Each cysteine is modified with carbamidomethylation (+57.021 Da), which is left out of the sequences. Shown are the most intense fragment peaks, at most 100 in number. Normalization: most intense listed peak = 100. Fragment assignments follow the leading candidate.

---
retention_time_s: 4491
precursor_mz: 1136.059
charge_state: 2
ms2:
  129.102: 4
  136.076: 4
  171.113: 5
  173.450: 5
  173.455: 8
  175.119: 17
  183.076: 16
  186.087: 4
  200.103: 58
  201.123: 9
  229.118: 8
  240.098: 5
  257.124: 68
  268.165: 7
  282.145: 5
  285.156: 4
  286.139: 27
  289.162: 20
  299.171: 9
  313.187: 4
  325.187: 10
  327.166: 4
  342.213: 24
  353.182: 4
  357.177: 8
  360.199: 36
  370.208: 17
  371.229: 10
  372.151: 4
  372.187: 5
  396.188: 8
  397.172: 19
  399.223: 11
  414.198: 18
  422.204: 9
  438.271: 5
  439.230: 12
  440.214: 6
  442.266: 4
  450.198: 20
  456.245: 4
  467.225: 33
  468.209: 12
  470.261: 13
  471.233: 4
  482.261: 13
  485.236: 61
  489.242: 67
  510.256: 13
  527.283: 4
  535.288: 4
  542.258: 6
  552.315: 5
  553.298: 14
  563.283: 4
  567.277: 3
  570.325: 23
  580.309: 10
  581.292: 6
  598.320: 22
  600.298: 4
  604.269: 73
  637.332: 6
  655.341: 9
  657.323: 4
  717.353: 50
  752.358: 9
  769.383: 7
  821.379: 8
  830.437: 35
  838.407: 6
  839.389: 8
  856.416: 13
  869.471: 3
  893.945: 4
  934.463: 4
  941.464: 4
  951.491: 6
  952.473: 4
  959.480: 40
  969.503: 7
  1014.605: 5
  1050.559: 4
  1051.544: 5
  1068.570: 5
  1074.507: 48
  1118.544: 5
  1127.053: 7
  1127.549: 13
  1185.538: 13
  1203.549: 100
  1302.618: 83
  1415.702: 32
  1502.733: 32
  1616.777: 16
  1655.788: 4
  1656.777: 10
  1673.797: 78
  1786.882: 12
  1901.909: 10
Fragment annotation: y10 at 1203.549; y11 at 1302.618; y15 at 1673.797; y5 at 604.269; b3 at 257.124; y4 at 489.242; b5 at 485.236; b2 at 200.103; y6 at 717.353; y9 at 1074.507; y8 at 959.480; y3 at 360.199; y7 at 830.437; b5-H2O at 467.225; y13 at 1502.733; y12 at 1415.702; internal GLD at 286.139; a4 at 342.213; a6 at 570.325; b6 at 598.320; y2 at 289.162; internal QGLD at 414.198; b4 at 370.208; y1 at 175.119; y14 at 1616.777; b2-NH3 at 183.076; prec-NH3^2 at 1127.549; y10-H2O at 1185.538; b9 at 856.416; b5-NH3 at 468.209; y16 at 1786.882; internal GLDI at 399.223; b6-H2O at 580.309; y17 at 1901.909; y15-NH3 at 1656.777; b7 at 655.341; internal SL at 201.123; internal QGL at 299.171; b8-NH3 at 752.358; internal LD at 229.118; b9-NH3 at 839.389; b10 at 969.503; b8 at 769.383; prec-H2O^2 at 1127.053; b9-H2O at 838.407; b10-H2O at 951.491; b6-NH3 at 581.292; b7-H2O at 637.332; b11-NH3 at 1051.544; internal GL at 171.113; internal IGNS at 372.187; b11 at 1068.570; b3-NH3 at 240.098; b10-NH3 at 952.473; b4-NH3 at 353.182; internal QG at 186.087; b11-H2O at 1050.559; y8-H2O at 941.464; y4-H2O at 471.233; internal IGN at 285.156; y15-H2O at 1655.788; y16^2 at 893.945
Likeliest peptide: AQGLDIGNSLVEDELLDEANR (secure)
Monoisotopic mass: 2270.1026 Da; Matched intensity: 83%; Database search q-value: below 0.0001; From protein: Phosphoglycerate kinase (pgk, A0AA86DXC1); Taxon: Sulfurospirillum multivorans

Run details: The study covers Sulfurospirillum multivorans and Sulfurospirillum cavolei NBRC 109482. The sample: material: cells; extract: crude extract, short SDS gel cleanup. For digestion, trypsin was used. How were the spectra acquired? On Orbitrap Fusion, using HCD.